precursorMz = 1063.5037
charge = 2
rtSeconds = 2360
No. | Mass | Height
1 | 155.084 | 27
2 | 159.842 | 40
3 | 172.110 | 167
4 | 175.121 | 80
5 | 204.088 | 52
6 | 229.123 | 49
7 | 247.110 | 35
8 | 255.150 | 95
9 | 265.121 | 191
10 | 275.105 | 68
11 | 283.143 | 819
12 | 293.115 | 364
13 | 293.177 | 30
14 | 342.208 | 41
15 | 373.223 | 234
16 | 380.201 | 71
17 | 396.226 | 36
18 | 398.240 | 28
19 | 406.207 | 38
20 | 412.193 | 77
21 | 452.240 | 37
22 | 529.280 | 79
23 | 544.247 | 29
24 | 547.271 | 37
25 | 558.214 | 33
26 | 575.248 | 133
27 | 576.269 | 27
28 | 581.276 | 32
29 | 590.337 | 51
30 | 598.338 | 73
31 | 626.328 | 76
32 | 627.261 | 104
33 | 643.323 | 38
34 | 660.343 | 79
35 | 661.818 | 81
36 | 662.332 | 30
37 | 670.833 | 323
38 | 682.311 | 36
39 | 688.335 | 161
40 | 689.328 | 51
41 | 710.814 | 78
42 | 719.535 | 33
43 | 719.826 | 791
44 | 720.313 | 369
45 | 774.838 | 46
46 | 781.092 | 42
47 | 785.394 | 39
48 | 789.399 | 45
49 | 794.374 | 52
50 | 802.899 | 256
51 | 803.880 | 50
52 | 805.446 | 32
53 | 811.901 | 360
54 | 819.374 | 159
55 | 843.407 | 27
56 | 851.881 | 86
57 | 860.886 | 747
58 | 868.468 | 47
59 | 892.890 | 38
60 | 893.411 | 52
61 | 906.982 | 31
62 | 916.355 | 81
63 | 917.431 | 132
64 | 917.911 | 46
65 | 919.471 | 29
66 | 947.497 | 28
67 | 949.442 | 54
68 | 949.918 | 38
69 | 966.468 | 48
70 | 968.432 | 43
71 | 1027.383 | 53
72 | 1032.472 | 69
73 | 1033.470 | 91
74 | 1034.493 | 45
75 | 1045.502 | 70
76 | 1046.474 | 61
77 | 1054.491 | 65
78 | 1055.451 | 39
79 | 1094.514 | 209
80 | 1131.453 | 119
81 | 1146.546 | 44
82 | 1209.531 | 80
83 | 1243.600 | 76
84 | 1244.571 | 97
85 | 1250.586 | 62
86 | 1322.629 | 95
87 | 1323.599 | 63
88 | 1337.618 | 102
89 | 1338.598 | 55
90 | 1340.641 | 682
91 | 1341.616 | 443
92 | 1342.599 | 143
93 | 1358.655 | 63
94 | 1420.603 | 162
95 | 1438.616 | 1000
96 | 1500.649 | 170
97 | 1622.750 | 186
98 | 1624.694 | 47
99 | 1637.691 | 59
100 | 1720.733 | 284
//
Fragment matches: y1 (175.121), b3 (342.208), y4 (581.276), a5 (598.338), b5 (626.328), y5 (682.311), b6 (789.399), y6 (819.374), y14(2+) (892.890), y15(2+) (949.442), b8 (1032.472), precursor-H2O(2+) (1054.491), y9 (1094.514), y10 (1209.531), y12 (1500.649), y13 (1637.691)
Putative peptide: VELFHYQDGAFHTEYNR
Posterior probability: 0.90
Elemental formula: C97H132N26O29 | Calculated mass: 2124.9654 Da | Share of listed intensity explained: 10% | Cleavages seen: 11 of 16 | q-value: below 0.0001 | Protein: Protein disulfide-isomerase A5 (PDIA5, Q14554) | Residues: 108-124 | Protein's organism: Homo sapiens | Residues whose order the peaks leave open: V1-E2, G9-F11, E14-N16

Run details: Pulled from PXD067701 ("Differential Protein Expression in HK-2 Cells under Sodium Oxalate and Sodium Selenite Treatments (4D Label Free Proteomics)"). Sample: Homo sapiens. enzyme=trypsin. Fragmentation: HCD; instrument: Q Exactive.